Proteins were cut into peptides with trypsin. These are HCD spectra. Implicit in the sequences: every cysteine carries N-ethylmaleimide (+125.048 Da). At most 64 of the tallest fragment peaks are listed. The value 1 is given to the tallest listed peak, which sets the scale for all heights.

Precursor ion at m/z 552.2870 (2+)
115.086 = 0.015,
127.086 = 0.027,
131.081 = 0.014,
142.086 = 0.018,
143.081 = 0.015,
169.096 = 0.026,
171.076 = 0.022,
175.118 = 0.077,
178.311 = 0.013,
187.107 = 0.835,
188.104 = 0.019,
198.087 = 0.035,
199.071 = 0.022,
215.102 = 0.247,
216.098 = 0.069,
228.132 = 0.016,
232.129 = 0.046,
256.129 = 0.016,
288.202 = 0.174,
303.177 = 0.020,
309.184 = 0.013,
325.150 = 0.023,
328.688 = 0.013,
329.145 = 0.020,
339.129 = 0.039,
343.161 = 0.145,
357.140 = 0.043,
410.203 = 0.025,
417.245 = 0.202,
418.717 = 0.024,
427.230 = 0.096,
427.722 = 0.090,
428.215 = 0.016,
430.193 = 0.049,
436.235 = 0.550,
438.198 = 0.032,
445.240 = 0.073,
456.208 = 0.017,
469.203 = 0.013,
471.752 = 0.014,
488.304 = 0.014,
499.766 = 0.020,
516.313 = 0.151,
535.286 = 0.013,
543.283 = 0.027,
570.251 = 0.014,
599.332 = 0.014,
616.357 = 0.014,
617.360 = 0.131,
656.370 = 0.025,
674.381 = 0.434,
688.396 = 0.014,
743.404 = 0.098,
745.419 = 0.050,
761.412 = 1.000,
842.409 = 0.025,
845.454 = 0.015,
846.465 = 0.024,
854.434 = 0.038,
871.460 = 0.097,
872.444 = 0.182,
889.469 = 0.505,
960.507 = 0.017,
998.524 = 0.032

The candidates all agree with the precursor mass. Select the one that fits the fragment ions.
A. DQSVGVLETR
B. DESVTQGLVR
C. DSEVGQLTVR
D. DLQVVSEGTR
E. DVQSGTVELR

Choice E (DVQSGTVELR).

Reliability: confident
Peak labels: y1 175.118, a2 187.107, QS-CO internal 188.104, QS-H2O internal 198.087, b2 215.102, QS internal 216.098, VQ internal 228.132, y2 288.202, y5++ 309.184, b3-H2O 325.150, y6-H2O++ 328.688, b3 343.161, y3 417.245, b4 430.193, y8-H2O++ 436.235, y8++ 445.240, b5-H2O 469.203, y4 516.313, precursor-H2O++ 543.283, b6-H2O 570.251, y5 617.360, y6-H2O 656.370, y6 674.381, y7-H2O 743.404, y7 761.412, y8-H2O 871.460, y8-NH3 872.444, y8 889.469